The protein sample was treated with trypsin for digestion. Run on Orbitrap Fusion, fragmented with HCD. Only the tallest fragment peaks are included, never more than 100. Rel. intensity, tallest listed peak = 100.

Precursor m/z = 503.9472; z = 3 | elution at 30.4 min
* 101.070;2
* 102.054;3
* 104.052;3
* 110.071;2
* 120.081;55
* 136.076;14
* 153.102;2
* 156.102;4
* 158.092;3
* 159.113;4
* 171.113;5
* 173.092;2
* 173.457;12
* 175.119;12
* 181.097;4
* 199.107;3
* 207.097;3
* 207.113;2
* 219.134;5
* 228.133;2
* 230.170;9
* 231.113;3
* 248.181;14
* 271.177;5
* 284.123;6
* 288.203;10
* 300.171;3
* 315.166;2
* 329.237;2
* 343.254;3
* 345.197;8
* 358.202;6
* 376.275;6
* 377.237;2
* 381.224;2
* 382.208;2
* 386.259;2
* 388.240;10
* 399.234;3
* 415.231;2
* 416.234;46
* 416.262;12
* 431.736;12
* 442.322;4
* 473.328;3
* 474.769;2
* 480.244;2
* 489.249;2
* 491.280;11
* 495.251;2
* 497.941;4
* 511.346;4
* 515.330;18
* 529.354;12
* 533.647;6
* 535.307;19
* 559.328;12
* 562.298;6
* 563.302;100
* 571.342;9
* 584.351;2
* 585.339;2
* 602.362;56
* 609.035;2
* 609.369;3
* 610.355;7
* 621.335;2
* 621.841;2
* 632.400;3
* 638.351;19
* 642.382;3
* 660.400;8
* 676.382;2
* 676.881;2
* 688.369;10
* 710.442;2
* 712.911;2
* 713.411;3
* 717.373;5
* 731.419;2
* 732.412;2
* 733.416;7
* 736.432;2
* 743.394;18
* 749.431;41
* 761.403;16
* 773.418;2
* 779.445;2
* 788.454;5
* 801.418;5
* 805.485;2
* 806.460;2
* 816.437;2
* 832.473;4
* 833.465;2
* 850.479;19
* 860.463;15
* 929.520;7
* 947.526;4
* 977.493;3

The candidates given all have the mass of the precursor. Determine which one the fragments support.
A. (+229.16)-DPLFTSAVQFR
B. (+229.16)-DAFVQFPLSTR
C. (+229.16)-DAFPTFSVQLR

(C)
b and y ions matched to peaks: 2 for A, 5 for B and 12 for C.

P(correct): 99%
Explained peaks: 101.070 Imm-Q, 120.081 Imm-F, 158.092 y1-NH3, 171.113 int(PT-CO), 175.119 y1, 181.097 int(PT-H2O), 199.107 int(PT), 228.133 int(VQ), 230.170 cleaved tag, 271.177 y2-NH3, 288.203 y2, 315.166 int(SVQ), 345.197 b1, 388.240 a2, 399.234 y3-NH3, 416.234 b2, 416.262 y3, 497.941 precursor-H2O+++, 515.330 y4, 535.307 a3, 563.302 b3, 584.351 y5-H2O, 585.339 y5-NH3, 602.362 y5, 731.419 y6-H2O, 743.394 b5-H2O, 749.431 y6, 761.403 b5, 832.473 y7-H2O, 850.479 y7, 929.520 y8-H2O, 947.526 y8, 977.493 b7-H2O